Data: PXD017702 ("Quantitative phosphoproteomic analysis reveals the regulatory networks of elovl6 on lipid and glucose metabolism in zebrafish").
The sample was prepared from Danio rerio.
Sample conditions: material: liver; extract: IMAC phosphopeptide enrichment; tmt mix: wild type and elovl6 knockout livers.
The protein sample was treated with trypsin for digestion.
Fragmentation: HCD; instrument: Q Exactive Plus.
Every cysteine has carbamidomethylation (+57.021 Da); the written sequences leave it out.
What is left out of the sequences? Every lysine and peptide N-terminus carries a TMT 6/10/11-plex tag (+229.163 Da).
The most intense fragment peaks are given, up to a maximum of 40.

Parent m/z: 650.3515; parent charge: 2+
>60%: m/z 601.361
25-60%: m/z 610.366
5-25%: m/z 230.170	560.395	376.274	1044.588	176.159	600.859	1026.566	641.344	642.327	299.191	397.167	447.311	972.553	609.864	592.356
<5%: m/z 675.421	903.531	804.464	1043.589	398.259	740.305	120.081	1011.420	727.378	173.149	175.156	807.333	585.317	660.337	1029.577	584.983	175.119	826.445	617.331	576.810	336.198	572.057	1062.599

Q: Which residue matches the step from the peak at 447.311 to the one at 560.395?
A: The spacing of 113.084 matches leucine or isoleucine (L/I), whose residue mass is 113.084.

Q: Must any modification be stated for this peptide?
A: Yes. To be listed: phosphorylation on S1.

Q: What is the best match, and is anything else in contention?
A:
  S(+79.97)VEDLAK 0.99

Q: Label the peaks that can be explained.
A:
mz,ion
376.274,y1
447.311,y2
560.395,y3
675.421,y4
804.464,y5
903.531,y6
397.167,b1
740.305,b4
398.259,b2-H3PO4
642.327,b4-H3PO4
826.445,b6-H3PO4
601.361,parent-H3PO4++
641.344,parent-H2O++
230.170,tag ion

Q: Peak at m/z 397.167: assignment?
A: The ion b1 accounts for m/z 397.167: the first residue (S), charge 1+.

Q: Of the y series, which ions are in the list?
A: y1, y2, y3, y4, y5 and y6.

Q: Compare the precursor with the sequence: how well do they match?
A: Error -0.3 ppm vs. calculated m/z 650.3517.